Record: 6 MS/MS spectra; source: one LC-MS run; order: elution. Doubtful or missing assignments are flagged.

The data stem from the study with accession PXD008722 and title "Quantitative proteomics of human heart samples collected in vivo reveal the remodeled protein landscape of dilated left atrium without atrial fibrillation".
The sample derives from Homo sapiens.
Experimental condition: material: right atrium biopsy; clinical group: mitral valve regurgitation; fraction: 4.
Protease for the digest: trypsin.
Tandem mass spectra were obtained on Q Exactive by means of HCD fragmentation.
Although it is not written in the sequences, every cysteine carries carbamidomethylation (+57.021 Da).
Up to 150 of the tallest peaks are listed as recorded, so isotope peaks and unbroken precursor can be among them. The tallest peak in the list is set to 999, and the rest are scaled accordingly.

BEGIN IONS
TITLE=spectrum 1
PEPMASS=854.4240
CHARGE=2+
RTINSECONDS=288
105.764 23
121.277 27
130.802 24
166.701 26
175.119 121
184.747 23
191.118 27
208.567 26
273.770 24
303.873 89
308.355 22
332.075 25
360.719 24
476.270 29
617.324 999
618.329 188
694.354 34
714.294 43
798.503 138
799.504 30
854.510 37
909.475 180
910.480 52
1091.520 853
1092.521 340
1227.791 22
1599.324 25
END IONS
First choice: no reliable match
Precursor neutral mass: 1706.833 Da

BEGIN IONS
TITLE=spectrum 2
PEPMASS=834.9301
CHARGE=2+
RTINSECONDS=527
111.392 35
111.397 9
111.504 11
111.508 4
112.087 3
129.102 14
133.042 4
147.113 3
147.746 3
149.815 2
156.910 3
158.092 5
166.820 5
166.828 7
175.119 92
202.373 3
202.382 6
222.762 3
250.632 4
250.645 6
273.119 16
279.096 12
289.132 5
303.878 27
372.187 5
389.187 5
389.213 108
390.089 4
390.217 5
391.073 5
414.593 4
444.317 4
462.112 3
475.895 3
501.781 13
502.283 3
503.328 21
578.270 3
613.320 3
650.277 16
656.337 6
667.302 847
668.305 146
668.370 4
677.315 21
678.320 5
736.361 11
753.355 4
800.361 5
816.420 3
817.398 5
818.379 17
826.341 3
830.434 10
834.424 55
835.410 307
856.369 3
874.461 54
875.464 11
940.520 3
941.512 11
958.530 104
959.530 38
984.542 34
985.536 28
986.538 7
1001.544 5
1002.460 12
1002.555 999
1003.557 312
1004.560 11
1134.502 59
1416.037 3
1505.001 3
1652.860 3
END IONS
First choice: none found
Precursor neutral mass: 1667.846 Da

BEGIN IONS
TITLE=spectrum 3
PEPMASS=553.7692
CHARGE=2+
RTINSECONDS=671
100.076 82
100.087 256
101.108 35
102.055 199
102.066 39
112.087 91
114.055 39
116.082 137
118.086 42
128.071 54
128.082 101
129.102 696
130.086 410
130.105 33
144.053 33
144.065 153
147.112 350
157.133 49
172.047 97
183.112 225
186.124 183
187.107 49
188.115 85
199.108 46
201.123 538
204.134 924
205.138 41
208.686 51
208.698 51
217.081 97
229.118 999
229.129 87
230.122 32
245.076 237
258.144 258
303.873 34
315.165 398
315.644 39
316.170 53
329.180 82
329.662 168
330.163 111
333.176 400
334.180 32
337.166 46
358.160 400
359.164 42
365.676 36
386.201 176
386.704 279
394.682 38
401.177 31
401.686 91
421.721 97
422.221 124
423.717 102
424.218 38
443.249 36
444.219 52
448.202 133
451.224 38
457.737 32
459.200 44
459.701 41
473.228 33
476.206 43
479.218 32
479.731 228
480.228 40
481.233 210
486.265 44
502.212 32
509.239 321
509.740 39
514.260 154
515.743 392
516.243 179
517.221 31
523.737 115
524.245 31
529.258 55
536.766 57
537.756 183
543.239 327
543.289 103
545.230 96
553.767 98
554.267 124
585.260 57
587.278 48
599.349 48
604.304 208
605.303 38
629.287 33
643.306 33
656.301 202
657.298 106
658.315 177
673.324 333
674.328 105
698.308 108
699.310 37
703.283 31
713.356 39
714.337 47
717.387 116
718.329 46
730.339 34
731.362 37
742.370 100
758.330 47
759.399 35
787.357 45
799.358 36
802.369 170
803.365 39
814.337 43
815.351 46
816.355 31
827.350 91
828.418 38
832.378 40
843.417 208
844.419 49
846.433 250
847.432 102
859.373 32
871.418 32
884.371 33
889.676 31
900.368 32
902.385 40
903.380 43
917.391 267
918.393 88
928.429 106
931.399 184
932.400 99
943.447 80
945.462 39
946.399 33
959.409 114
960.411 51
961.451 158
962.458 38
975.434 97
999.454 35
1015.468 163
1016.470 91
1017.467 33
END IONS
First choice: unidentified
Precursor neutral mass: 1105.524 Da

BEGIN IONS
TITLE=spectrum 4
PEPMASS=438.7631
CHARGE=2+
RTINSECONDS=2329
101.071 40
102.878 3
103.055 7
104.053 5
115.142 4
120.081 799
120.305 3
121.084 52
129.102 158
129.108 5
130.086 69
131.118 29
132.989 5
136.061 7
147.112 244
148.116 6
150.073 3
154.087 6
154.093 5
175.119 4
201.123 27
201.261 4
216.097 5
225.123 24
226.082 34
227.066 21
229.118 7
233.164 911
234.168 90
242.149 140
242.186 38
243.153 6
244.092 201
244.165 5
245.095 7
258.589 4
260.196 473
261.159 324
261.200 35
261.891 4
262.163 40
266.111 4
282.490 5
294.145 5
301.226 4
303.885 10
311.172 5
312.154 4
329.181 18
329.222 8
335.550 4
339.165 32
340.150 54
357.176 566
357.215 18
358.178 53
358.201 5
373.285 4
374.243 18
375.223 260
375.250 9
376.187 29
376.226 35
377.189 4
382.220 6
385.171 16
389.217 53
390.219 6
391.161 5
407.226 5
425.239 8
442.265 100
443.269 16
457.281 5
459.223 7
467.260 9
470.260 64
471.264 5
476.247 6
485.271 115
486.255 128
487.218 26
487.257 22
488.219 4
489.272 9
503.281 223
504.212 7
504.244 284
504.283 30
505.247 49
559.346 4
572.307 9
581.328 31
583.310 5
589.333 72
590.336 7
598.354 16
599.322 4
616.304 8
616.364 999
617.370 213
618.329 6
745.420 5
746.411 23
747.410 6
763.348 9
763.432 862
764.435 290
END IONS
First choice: IFLQDIK (95%)
PTMs: none
Formula: C42H69N9O11
Calculated monoisotopic mass: 875.5117 Da
Protein match: Ferritin heavy chain (FTH1, P02794)
Precursor neutral mass: 875.512 Da
Marked peaks: imm(Q) = 101.071; imm(F) = 120.081; imm(F) iso1 = 121.084; y1-H2O+ = 129.102; y1-NH3+ = 130.086; y1+ = 147.112; y1+ iso1 = 148.116; int DI-CO = 201.123; int QD-CO = 216.097; int DI = 229.118; a2+ = 233.164; a2+ iso1 = 234.168; int LQ = 242.149; y2-H2O+ = 242.186; int LQ iso1 = 243.153; int QD = 244.092; int QD iso1 = 245.095; y2+ = 260.196; b2+ = 261.159; y2+ iso1 = 261.200; b2+ iso1 = 262.163; int LQD = 357.176; y3-H2O+ = 357.215; int LQD iso1 = 358.178; b3+ = 374.243; y3+ = 375.223; b3+ iso1 = 375.250; y3+ iso1 = 376.226; y6++ = 382.220; int FLQ = 389.217; int FLQ iso1 = 390.219; int LQDI = 470.260; int LQDI iso1 = 471.264; b4-NH3+ = 485.271; y4-NH3+ = 486.255; y4-NH3+ iso1 = 487.257; y4+ = 503.281; int FLQD = 504.244; y4+ iso1 = 504.283; int FLQD iso1 = 505.247; y5-H2O+ = 598.354; b5-H2O+ = 599.322; y5+ = 616.364; y5+ iso1 = 617.370; y6-H2O+ = 745.420; y6-NH3+ = 746.411; y6-NH3+ iso1 = 747.410; y6+ = 763.432; y6+ iso1 = 764.435

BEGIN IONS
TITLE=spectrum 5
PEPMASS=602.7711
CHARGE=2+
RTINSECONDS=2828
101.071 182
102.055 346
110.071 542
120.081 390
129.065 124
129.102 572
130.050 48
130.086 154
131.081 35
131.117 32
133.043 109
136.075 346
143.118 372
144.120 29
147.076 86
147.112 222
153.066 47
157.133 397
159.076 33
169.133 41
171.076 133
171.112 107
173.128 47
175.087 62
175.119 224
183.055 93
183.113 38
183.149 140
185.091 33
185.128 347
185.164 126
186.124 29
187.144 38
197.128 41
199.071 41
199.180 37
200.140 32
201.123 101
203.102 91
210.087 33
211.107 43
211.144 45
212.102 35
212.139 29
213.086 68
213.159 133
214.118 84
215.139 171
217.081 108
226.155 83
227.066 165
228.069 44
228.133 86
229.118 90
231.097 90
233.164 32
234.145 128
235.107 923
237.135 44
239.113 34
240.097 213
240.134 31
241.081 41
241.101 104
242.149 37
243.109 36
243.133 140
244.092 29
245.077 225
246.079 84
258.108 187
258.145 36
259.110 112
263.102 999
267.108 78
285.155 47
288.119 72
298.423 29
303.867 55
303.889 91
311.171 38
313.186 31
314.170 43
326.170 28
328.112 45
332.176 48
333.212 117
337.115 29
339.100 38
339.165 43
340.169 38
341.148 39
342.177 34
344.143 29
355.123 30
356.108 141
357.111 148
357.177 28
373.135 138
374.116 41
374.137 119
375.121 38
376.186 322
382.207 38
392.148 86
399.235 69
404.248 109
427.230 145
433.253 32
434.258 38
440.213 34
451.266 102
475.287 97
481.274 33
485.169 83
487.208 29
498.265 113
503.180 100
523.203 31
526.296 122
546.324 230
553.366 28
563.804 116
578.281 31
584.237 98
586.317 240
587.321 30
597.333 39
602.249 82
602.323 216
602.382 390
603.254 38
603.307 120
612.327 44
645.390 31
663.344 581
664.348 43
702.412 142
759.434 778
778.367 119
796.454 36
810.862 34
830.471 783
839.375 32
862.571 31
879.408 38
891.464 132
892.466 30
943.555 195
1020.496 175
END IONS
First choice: unidentified
Precursor neutral mass: 1203.528 Da
Some peaks fit a peptide that may have been co-isolated: DFLAGGVAAAVSK, charge 2, m/z 603.33; its peaks: y1+ = 147.112; y2+ = 234.145; b2+ = 263.102; y3+ = 333.212; b3+ = 376.186; y4+ = 404.248; y5+ = 475.287; y6+ = 546.324; y7+ = 645.390; y8+ = 702.412; y9+ = 759.434; y10+ = 830.471; y11+ = 943.555

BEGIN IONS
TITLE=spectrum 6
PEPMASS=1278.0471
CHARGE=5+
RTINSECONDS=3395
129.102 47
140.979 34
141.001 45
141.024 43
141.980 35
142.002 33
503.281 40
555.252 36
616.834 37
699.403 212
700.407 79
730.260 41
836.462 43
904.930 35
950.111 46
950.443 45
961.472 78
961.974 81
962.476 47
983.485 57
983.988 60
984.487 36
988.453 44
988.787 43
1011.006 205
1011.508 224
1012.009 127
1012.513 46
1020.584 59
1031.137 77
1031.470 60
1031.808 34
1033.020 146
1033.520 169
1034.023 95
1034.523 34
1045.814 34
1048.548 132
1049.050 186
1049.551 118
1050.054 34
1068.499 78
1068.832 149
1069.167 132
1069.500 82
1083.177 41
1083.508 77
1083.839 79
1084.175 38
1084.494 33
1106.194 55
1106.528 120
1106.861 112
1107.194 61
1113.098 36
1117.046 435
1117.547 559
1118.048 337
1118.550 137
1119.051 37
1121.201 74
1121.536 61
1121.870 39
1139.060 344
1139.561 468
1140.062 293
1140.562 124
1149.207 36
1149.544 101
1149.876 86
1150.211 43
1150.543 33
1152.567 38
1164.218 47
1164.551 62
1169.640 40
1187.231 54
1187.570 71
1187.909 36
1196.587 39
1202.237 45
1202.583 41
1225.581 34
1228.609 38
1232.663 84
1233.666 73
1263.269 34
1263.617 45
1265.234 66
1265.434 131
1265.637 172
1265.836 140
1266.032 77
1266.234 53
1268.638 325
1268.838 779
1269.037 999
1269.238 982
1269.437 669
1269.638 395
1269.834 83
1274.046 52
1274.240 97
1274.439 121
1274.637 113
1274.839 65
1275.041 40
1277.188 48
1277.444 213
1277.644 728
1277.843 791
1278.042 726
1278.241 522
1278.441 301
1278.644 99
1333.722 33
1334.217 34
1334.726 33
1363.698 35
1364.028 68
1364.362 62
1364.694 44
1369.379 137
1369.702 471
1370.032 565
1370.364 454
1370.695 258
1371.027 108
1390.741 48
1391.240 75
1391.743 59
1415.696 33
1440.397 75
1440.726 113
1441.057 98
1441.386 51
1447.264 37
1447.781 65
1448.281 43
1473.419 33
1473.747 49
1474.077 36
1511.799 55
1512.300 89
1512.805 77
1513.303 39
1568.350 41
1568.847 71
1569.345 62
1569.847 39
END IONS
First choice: none found
Precursor neutral mass: 6385.199 Da